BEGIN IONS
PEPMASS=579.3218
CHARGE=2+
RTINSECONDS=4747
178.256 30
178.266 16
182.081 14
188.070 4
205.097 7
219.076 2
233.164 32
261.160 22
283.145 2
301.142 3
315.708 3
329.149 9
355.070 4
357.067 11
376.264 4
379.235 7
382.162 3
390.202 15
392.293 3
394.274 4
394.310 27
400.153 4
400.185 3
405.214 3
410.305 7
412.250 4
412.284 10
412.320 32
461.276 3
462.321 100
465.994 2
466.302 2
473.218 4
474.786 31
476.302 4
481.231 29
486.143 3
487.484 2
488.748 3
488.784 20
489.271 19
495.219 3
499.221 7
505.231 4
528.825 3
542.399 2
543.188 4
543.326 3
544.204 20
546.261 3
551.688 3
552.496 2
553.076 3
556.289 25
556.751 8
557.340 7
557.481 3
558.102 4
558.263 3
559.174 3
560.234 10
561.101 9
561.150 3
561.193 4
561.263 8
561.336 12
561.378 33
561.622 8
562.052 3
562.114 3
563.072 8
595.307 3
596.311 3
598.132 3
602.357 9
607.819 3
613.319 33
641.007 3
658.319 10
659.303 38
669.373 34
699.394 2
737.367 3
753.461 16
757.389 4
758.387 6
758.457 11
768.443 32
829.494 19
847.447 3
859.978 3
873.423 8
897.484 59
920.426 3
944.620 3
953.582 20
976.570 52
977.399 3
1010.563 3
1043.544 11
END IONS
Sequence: FLEVIRAFY
Conf.: 0.99
Runners-up: none in contention
Modifications: none
Monoisotopic mass: 1156.6281 Da
Explained intensity: 34%
Cleavages seen: 8 of 8
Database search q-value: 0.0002
Protein: Protein DOP1B (DOP1B, Q9Y3R5)
Species: Homo sapiens
Residues whose order the peaks leave open: none
Interpreted peaks:
182.081 → y1+
233.164 → a2+
261.160 → b2+
329.149 → y2+
390.202 → b3+
400.185 → y3+
461.276 → a4+
488.784 → b8++
489.271 → b4+
556.289 → y4+
602.357 → b5+
669.373 → y5+
758.457 → b6+
768.443 → y6+
829.494 → b7+
897.484 → y7+
976.570 → b8+
1010.563 → y8+

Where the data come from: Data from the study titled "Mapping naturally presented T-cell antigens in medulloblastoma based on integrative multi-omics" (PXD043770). Organism: Homo sapiens. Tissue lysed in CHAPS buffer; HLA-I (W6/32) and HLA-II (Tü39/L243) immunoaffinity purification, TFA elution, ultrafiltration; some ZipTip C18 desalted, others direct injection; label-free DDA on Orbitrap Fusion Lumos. Conditions of this sample: material: brain tumor tissue; clinical group: medulloblastoma; extract: HLA class I immunoprecipitation (W6/32). No enzymatic digestion preceded the measurement of these peptides. Acquisition: CID on Orbitrap Fusion Lumos.